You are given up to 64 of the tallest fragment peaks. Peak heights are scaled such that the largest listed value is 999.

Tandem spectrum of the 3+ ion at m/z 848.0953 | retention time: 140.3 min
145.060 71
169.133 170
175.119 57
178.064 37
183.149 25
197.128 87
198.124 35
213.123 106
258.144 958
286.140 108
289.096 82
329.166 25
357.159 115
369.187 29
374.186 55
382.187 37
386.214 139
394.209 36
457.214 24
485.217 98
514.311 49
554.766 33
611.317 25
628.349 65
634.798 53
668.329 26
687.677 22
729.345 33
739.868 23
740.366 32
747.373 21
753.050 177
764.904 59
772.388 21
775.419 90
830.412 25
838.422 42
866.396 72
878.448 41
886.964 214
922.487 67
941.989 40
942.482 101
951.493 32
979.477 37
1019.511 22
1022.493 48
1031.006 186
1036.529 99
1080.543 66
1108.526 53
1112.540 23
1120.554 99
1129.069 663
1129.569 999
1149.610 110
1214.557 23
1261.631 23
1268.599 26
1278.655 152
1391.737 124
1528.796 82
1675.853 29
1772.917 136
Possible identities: {"[Carbamidomethyl]-DIPVC[Carbamidomethyl]QPFHLELNFFNKPNR": "low, 60%", "D[Carbamidomethyl]IPVC[Carbamidomethyl]QPFHLELNFFNKPNR": "very low, 10%"}
Observed mass: 2541.264 Da
Fragment assignments for the first candidate:
145.060: a1+
169.133: internal PV-CO
175.119: y1+
197.128: internal PV
258.144: a2+
286.140: b2+
289.096: internal C[Carbamidomethyl]Q
357.159: internal PVC[Carbamidomethyl]
369.187: y3-NH3+
382.187: internal PFH
386.214: y3+
485.217: internal PVC[Carbamidomethyl]Q
514.311: y4+
628.349: y5+
753.050: y18+++
764.904: y12++
775.419: y6+
878.448: y14-NH3++
886.964: y14++
922.487: y7+
941.989: y15-H2O++
942.482: y15-NH3++
1019.511: y8-NH3+
1022.493: y16-NH3++
1031.006: y16++
1036.529: y8+
1080.543: y17++
1120.554: y18-NH3++
1129.069: y18++
1129.569: y18++ M+1
1149.610: y9+
1261.631: y10-NH3+
1278.655: y10+
1391.737: y11+
1528.796: y12+
1675.853: y13+
1772.917: y14+

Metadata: Sample organism: Arabidopsis thaliana. The digest was prepared with trypsin.